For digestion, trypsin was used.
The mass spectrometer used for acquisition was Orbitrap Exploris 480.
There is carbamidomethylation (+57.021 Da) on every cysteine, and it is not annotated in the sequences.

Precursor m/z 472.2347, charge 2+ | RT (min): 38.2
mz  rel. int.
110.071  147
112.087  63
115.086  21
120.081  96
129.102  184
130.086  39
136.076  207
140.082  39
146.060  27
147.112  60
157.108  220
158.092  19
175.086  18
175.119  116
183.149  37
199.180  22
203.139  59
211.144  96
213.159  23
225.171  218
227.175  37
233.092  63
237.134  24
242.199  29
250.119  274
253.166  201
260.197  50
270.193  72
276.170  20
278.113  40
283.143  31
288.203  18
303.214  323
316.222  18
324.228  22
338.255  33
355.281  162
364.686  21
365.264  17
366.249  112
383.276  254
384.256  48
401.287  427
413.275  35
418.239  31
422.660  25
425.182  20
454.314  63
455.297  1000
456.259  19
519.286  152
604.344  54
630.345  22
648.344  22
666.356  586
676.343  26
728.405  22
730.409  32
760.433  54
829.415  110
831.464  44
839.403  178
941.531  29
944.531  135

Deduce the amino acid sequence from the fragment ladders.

The neutral mass of the precursor (m/z 472.2347, 2+) is 942.455 Da.

y series, C-terminal end first, starting from the mass of water plus a proton (19.018):
y1 175.119: +156.101 = R
y2 303.214: +128.095 = K
y3 418.239: +115.025 = D
y4 519.286: +101.047 = T
y5 666.356: +147.070 = F
y6 829.415: +163.059 = Y
From the last y ion up to MH+: 114.05 = N

With a proton (1.007) as the starting point, the b ladder from the N-terminus reads:
b2 278.113: +277.106 = a gap that fits N + Y (order open)
b3 425.182: +147.069 = F

The peptide that matches is NYFTDKR, with a calculated mass of 942.456 Da.

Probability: 0.99
Matched peaks: 112.087 imm(R-NH3) | 120.081 imm(F) | 136.076 imm(Y) | 157.108 y1-H2O | 158.092 y1-NH3 | 175.119 y1 | 250.119 a2 | 278.113 b2 | 303.214 y2 | 418.239 y3 | 425.182 b3 | 519.286 y4 | 648.344 y5-H2O | 666.356 y5 | 829.415 y6